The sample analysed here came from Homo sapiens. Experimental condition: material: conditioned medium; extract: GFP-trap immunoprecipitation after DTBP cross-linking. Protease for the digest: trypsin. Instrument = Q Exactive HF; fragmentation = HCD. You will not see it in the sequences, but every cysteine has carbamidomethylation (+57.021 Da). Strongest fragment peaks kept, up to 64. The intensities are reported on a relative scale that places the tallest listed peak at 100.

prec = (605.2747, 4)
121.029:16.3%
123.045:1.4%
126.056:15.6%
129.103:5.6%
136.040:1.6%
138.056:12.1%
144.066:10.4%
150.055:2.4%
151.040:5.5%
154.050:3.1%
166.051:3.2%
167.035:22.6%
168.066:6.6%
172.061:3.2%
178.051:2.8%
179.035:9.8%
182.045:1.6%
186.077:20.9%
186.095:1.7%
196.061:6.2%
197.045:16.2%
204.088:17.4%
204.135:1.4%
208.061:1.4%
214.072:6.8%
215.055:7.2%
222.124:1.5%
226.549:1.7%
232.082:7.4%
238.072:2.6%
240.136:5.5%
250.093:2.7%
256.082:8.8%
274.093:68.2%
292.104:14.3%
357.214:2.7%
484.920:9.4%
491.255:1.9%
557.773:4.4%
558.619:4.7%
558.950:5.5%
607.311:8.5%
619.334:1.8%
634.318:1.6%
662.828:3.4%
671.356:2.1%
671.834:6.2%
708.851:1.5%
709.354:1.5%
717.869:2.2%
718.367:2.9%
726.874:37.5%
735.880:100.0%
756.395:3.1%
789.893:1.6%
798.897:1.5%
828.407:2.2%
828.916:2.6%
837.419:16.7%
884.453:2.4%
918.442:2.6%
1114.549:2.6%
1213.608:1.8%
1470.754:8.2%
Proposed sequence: EKVT[Glycan:O-HexNAc1Hex1NeuAc2]EQHRQMGK
Match probability: 0.90
Bonds covered: 8 of 11
Species: Homo sapiens
Precursor neutral mass: 2417.070 Da
Order not shown by the fragments: T4-E5, R8-M10
Interpreted peaks:
y_2 204.14
y_5 619.33
y_6 756.40
y_7 884.45
y_9 1114.55
y_9(2+) 557.77
y_10 1213.61
y_10(2+) 607.31
y_11(2+) 671.36
b_3 357.21
b_10(2+) 634.32
b_11(2+) 662.83
y_1-H2O 129.10
b_2-H2O 240.14
HexNAc fragment 138.06
HexNAc fragment 144.07
HexNAc-2H2O 168.07
HexNAc-H2O 186.08
HexNAc 204.09
NeuAc-H2O 274.09
NeuAc 292.10
Y1(3+) 558.62
Y0(2+) 735.88
Y1(2+) 837.42
Y0 1470.75
Y1(3+)+i 558.95